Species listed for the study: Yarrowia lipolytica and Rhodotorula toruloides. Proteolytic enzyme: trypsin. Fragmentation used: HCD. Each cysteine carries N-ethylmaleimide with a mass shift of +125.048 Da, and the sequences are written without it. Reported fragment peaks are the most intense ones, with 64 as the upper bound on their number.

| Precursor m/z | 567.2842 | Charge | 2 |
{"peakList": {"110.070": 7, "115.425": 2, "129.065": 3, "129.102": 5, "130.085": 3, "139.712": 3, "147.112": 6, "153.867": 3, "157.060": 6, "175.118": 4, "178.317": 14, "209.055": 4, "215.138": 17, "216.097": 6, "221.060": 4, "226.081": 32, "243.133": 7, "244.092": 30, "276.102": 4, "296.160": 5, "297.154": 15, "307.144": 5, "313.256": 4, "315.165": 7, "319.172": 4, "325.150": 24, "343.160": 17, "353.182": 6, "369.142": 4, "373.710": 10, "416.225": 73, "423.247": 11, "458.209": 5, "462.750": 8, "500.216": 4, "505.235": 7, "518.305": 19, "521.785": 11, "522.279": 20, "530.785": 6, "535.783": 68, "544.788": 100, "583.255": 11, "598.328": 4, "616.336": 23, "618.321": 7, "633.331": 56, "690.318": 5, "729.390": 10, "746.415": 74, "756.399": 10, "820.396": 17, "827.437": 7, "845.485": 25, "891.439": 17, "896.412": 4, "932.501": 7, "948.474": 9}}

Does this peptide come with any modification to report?
Yes, report oxidation on M5.

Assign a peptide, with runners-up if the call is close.
ELAGM[+15.9949]TVPSGR 99%

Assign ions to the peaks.
- y1, 175.12
- a2, 215.14
- b2, 243.13
- AGM[+15.9949] internal, 276.10
- b3-H2O, 296.16
- y3, 319.17
- b4-H2O, 353.18
- y4, 416.23
- b5-H2O, 500.22
- y6-H2O, 598.33
- y6, 616.34
- y8-CH4SO, 756.40
- y8, 820.40
- y9-CH4SO, 827.44
- y9, 891.44

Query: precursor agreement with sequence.
The mass error is -0.7 ppm, as the calculated m/z is 567.2846.

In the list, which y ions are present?
y1, y3, y4, y6, y8 and y9.